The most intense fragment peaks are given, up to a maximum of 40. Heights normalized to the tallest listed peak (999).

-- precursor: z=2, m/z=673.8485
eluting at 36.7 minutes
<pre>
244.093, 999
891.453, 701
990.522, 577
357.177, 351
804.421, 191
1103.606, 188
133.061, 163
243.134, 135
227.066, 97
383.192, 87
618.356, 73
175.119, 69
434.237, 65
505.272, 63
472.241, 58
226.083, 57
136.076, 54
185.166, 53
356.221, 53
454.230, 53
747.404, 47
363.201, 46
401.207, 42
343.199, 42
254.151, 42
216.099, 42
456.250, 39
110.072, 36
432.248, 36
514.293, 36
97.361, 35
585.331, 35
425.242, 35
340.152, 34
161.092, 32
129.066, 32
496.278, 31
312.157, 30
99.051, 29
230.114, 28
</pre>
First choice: DQIVSGELAASTR
Reliability: 99%
PTMs: none
Molecular formula: C55H95N17O22
Calculated monoisotopic mass: 1345.6838 Da
Organism: Paracoccus denitrificans
Precursor neutral mass: 1345.682 Da
Stretches of unproven order: D1-Q2, S11-T12
Matched peaks: 175.119 is y1, 363.201 is y3, 434.237 is y4, 505.272 is y5, 618.356 is y6, 747.404 is y7, 804.421 is y8, 891.453 is y9, 990.522 is y10, 1103.606 is y11, 244.093 is b2, 357.177 is b3, 456.250 is b4, 226.083 is b2-H2O, 227.066 is b2-NH3, 340.152 is b3-NH3, 216.099 is a2, 230.114 is internal-AAS, 243.134 is internal-EL, 343.199 is internal-LAAS

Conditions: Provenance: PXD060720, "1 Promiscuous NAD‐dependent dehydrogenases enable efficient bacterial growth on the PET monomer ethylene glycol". Sampled organism(s): Paracoccus denitrificans SD1. Protease for the digest: trypsin. Fragment spectra were generated by HCD and measured on Orbitrap Exploris 480.